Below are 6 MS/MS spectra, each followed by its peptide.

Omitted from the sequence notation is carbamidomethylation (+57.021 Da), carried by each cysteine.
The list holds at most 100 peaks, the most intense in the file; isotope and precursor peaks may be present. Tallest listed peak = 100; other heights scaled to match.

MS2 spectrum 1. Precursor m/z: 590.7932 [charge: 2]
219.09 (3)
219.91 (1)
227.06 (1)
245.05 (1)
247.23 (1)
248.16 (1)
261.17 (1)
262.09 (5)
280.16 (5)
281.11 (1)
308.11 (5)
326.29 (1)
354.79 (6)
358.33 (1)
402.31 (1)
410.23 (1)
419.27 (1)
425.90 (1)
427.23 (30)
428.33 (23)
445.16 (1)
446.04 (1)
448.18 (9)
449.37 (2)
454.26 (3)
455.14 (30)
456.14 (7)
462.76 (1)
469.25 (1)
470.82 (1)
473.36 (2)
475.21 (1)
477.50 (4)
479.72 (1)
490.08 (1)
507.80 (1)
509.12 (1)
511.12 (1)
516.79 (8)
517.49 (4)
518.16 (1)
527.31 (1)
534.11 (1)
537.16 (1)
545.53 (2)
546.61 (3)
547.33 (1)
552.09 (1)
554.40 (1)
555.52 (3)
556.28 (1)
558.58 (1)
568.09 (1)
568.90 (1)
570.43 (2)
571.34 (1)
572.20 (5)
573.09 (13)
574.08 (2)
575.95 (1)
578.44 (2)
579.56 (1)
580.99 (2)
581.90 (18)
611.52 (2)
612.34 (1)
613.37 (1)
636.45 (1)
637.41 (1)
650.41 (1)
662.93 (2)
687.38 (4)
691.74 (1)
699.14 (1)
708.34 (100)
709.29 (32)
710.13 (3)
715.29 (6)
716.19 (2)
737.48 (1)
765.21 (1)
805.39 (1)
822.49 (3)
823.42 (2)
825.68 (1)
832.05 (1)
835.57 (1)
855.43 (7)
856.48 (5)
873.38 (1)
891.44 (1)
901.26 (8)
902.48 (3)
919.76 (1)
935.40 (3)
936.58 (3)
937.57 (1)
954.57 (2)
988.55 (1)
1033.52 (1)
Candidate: EPVFPYWSR [99%]
Modifications: none | Bonds covered: 5 of 8 | Residues whose order the peaks leave open: E1-P2, P5-Y6, S8-R9
Annotated peaks: 708.34 = y5, 709.29 = y5+i, 455.14 = b4-H2O, 581.90 = prec-H2O^2, 448.18 = y3, 901.26 = b7-H2O, 855.43 = y6, 456.14 = b4-H2O+i, 715.29 = b6-H2O, 354.79 = y5^2, 308.11 = b3-H2O, 262.09 = y2, 936.58 = y7-H2O, 473.36 = b4, 716.19 = b6-H2O+i, 954.57 = y7, 449.37 = y3+i, 937.57 = y7-H2O+i

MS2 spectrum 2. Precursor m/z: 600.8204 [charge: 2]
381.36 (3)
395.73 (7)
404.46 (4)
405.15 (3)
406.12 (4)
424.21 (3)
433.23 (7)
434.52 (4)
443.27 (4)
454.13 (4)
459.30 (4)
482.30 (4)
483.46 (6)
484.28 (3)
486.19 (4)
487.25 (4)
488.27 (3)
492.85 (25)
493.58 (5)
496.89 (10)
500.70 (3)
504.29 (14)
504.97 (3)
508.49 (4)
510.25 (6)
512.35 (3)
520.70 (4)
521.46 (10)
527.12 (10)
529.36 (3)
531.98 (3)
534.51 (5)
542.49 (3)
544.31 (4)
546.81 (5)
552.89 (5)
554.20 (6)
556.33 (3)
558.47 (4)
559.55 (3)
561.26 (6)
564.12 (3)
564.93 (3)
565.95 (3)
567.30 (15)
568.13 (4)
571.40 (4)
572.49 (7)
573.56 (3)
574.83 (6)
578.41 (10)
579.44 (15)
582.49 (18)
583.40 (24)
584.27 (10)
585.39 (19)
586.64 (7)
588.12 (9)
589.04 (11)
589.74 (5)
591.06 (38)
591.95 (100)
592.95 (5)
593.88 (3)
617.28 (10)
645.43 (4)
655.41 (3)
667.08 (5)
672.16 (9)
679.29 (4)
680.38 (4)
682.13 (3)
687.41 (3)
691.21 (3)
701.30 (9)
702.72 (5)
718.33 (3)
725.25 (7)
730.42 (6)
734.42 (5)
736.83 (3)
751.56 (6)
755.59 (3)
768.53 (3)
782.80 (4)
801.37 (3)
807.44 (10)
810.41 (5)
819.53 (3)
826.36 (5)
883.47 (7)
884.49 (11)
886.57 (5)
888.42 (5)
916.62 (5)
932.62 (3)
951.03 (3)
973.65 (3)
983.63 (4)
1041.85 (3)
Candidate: QGVDALLASGGGR [99%]
Modifications: none | Bonds covered: 4 of 12 | Organism: Ceratopteris richardii | Residues whose order the peaks leave open: Q1-A5, S9-R13
Annotated peaks: 591.95 = prec-H2O^2, 567.30 = b6-NH3, 504.29 = y6, 884.49 = a10, 617.28 = y7, 433.23 = y5, 730.42 = y8, 454.13 = b5-NH3, 680.38 = b7-NH3, 568.13 = b6-NH3+i, 768.53 = b8

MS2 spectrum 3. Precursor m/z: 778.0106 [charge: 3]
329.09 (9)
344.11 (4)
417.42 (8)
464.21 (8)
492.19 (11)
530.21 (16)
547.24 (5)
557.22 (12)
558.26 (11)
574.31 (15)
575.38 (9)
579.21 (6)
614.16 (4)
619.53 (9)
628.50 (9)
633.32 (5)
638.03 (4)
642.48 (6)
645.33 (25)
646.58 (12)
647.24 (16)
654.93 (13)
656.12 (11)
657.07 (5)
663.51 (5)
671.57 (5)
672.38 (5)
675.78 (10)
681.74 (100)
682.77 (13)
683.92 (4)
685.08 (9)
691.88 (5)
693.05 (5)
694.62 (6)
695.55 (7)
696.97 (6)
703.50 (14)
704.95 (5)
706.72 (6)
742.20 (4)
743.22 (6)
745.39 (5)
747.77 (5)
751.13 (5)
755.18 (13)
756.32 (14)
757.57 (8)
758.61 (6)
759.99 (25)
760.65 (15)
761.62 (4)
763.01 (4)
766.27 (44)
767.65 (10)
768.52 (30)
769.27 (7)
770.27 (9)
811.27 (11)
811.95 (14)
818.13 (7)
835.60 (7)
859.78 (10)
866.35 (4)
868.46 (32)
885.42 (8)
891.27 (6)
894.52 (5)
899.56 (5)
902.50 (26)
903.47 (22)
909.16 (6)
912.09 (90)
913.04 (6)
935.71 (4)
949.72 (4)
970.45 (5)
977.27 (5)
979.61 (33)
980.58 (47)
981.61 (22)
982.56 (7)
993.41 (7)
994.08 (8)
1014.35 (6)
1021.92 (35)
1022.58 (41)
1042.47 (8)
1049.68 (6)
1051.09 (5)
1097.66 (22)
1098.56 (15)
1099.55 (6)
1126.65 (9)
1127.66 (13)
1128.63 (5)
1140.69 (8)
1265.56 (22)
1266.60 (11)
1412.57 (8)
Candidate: ECGYSNSEIKDFQEDINQR [99%]
Modifications: only the fixed ones | Bonds covered: 12 of 18 | Organism: Ceratopteris richardii | Residues whose order the peaks leave open: E1-C2, S7-E8, K10-D11, Q13-E14, N17-R19
Annotated peaks: 681.74 = y17^3, 912.09 = y15^2, 1021.92 = y17^2, 868.46 = y14^2, 902.50 = y7, 645.33 = y5, 1265.56 = b11-H2O, 530.21 = y4, 647.24 = y10^2, 703.50 = y11^2, 756.32 = y6-H2O, 811.27 = y13^2, 1266.60 = b11-H2O+i, 492.19 = b4-H2O, 770.27 = a7, 329.09 = b3-H2O, 885.42 = y7-NH3, 1412.57 = b12-H2O, 417.42 = y3, 993.41 = y16^2, 642.48 = b11^2, 1049.68 = y8

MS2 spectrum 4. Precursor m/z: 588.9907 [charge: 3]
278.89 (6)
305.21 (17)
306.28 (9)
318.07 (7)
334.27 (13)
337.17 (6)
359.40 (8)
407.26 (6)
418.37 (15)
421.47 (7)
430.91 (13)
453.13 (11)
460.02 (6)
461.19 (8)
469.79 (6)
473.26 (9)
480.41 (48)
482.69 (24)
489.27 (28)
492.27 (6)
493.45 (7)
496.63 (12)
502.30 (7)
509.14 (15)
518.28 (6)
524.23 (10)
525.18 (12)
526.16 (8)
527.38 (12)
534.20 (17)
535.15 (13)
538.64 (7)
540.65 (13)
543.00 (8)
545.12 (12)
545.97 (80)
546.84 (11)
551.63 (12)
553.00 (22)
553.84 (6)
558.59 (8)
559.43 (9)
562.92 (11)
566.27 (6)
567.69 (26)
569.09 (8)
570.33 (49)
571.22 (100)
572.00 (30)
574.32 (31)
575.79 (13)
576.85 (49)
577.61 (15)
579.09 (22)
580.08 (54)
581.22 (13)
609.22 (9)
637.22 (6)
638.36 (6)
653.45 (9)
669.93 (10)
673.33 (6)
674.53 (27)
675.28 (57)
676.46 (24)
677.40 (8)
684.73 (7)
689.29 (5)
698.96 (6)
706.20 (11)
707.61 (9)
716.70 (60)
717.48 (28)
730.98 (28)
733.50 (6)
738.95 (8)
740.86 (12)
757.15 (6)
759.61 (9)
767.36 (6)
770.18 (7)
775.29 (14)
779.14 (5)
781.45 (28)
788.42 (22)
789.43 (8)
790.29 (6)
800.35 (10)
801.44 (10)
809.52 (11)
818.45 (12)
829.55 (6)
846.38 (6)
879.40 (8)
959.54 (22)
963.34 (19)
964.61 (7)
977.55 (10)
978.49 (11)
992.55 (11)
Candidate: VAM[+15.9949]LGFAASILGEAITGK [90%]
Modifications: oxidation on M3 | Bonds covered: 8 of 17 | Organism: Ceratopteris richardii | Residues whose order the peaks leave open: V1-M3, L4-A7, A8-I10, E13-A14, G17-K18
Annotated peaks: 545.97 = b11^2, 675.28 = y7, 480.41 = b10-H2O^2, 574.32 = b12^2, 489.27 = y5 or b10^2, 730.98 = b15^2, 781.45 = b16^2, 674.53 = b14^2, 676.46 = y7+i, 788.42 = y8, 305.21 = y3, 418.37 = y4, 706.20 = b7, 977.55 = b10, 789.43 = y8+i, 318.07 = b3, 846.38 = b9-H2O

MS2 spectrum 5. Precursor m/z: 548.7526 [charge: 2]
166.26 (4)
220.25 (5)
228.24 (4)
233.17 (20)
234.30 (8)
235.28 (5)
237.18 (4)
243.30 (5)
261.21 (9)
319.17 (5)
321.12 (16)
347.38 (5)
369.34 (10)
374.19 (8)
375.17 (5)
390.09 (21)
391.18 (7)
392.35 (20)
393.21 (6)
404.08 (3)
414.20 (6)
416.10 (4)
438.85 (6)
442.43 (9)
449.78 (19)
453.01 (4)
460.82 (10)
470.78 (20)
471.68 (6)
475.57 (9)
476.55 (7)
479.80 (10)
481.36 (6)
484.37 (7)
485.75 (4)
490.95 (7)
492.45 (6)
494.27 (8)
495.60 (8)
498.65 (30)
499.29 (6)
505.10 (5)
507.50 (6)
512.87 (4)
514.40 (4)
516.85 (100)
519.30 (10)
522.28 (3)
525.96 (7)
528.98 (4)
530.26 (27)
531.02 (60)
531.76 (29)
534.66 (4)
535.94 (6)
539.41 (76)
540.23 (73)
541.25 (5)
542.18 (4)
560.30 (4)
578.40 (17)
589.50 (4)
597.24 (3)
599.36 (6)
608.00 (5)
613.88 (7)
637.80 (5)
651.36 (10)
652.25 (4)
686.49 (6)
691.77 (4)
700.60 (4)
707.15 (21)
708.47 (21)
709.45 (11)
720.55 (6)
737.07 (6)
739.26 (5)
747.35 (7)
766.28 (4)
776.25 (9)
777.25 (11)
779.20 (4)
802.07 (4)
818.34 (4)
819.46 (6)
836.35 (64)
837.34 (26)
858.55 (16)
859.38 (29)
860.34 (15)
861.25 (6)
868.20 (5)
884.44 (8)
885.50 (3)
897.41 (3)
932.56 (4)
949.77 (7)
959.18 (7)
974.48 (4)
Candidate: M[+15.9949]LEEWASSK [99%]
Modifications: oxidation on M1 | Bonds covered: 5 of 8 | Organism: Ceratopteris richardii | Residues whose order the peaks leave open: M1-L2, S7-K9
Annotated peaks: 539.41 = prec-H2O^2, 836.35 = y7, 837.34 = y7+i, 707.15 = y6, 390.09 = b3, 392.35 = y4, 233.17 = a2, 578.40 = y5, 321.12 = y3, 519.30 = b4, 261.21 = b2, 776.25 = b6, 374.19 = y4-H2O, 391.18 = b3+i, 393.21 = y4+i, 818.34 = y7-H2O, 560.30 = y5-H2O

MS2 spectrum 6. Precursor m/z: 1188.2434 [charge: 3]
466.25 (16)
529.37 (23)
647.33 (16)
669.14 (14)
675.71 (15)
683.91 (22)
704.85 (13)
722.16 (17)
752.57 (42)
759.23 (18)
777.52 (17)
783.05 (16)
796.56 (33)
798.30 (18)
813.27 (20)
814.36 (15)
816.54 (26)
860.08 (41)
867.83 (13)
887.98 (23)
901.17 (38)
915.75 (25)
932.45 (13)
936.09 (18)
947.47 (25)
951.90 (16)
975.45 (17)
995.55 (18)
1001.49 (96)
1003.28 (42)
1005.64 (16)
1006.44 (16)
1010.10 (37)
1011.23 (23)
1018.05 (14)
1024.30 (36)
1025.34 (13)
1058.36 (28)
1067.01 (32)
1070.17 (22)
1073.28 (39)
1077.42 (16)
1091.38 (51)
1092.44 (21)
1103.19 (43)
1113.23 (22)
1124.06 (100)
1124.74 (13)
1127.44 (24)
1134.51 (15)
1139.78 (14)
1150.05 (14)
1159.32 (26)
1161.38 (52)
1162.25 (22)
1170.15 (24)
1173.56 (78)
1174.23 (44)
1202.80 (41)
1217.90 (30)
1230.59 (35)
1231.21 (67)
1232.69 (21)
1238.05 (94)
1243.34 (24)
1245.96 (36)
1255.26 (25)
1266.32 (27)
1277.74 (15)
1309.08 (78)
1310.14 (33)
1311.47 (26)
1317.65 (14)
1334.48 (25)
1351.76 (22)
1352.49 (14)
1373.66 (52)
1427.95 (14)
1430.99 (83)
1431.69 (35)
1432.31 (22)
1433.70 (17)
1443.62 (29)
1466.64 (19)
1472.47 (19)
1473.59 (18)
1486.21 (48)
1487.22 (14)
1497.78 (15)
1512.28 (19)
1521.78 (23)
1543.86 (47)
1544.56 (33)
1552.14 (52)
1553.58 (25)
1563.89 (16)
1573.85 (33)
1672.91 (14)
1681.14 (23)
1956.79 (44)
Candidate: LAEM[+15.9949]LEDEGVDVIQTEGGTSSSPVKPGVQGLM[+15.9949]EK [90%]
Modifications: oxidation on M4 and oxidation on M32 | Bonds covered: 11 of 33 | Organism: Ceratopteris richardii | Residues whose order the peaks leave open: L1-M4, L5-E6, G9-V10, T15-E16, T19-K34
Annotated peaks: 1124.06 = y22^2 or b22-H2O^2, 1430.99 = y28^2, 1173.56 = y23^2, 1309.08 = y26^2, 1552.14 = y30^2, 1373.66 = y27^2, 1003.28 = y20^2, 1230.59 = y24^2, 1067.01 = y21^2, 947.47 = b8, 887.98 = y18^2, 951.90 = b18^2, 669.14 = y20^3, 1317.65 = b12

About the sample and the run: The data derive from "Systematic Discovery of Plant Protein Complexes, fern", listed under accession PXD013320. The analysed material came from Ceratopteris richardii. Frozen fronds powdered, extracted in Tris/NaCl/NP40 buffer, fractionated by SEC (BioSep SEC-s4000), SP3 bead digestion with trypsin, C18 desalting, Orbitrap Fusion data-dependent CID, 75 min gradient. Protease: trypsin. The peptides were measured on Orbitrap Fusion. Expect fragment mass errors of up to 0.5 m/z.